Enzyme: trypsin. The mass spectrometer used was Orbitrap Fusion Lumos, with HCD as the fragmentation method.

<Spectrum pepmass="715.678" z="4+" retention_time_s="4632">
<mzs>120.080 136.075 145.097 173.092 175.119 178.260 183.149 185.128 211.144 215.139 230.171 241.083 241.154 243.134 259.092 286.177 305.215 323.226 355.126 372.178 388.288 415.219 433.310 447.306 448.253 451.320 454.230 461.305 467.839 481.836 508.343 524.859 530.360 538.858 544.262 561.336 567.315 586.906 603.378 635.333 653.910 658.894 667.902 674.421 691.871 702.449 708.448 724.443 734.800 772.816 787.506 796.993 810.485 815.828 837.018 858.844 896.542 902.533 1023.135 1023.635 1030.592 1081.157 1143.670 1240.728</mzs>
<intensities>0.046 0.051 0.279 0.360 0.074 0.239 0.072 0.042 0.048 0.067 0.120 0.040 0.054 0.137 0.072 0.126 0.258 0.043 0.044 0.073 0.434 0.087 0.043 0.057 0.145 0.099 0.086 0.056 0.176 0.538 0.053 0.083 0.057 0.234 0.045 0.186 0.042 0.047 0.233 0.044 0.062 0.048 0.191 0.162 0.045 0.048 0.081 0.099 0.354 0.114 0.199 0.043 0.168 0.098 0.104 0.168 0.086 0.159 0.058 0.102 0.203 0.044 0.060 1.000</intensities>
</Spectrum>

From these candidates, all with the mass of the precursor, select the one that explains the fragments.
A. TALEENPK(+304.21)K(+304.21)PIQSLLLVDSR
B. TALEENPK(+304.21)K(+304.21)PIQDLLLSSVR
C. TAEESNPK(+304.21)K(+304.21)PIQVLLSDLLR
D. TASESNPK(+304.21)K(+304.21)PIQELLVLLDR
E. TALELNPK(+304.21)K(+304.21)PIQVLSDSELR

B, namely TALEENPK(+304.21)K(+304.21)PIQDLLLSSVR.

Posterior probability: 99%
Explained peaks:
- y1, 175.119
- y4, 448.253
- y5, 561.336
- y6, 674.421
- y7, 787.506
- y8, 902.533
- y9, 1030.592
- y10, 1143.670
- y11, 1240.728
- y12++, 837.018
- y13+++, 702.449
- y14+++, 734.800
- y15+++, 772.816
- y16+++, 815.828
- y17+++, 858.844
- y18+++, 896.542
- b2, 173.092
- b3, 286.177
- b4, 415.219
- b5, 544.262
- b9++, 810.485
- a2, 145.097
- internal-PI-CO, 183.149
- internal-AL, 185.128
- internal-PI, 211.144
- internal-LE-CO, 215.139
- internal-EE-H2O, 241.083
- internal-LE, 243.134
- internal-EE, 259.092
- internal-LEE, 372.178
- internal-PIQD, 454.230
- internal-PK(+304.21), 530.360
- internal-PIQDL, 567.315
- intact tag, 305.215